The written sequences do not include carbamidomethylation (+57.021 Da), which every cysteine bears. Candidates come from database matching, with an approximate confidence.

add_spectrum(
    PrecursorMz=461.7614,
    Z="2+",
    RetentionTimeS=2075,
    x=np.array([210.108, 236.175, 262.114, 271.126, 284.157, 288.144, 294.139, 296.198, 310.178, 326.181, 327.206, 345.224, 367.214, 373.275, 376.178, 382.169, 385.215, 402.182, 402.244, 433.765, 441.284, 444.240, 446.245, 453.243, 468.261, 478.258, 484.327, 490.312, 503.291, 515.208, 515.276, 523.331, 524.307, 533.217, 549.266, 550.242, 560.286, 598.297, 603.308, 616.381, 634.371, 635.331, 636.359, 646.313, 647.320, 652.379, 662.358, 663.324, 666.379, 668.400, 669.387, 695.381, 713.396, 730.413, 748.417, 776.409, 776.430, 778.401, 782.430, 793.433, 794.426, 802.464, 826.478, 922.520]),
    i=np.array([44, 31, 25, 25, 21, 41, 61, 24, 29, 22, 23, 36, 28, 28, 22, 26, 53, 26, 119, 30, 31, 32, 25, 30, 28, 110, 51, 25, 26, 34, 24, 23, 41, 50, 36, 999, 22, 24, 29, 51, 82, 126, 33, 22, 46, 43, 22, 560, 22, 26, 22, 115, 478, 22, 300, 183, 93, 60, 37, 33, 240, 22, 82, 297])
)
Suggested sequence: MRFDLLK
ID confidence: 80%
Competing matches: none of these 20%
Measured neutral mass: 921.508 Da
Peaks accounted for: b2-NH3 271.126; b2 288.144; y3 373.275; precursor-NH3^2 453.243; b4-NH3 533.217; b4 550.242; a5 635.331; b5 663.324; a6 748.417; b6 776.409

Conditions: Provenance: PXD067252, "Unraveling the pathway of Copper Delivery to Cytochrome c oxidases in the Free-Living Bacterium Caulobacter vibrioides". Organism: Caulobacter vibrioides NA1000. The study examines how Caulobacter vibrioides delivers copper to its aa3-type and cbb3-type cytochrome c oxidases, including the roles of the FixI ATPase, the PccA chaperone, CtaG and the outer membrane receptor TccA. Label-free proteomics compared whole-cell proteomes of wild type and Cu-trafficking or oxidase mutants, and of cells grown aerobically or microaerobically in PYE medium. The protein sample was treated with trypsin for digestion. Instrument of acquisition: timsTOF Pro.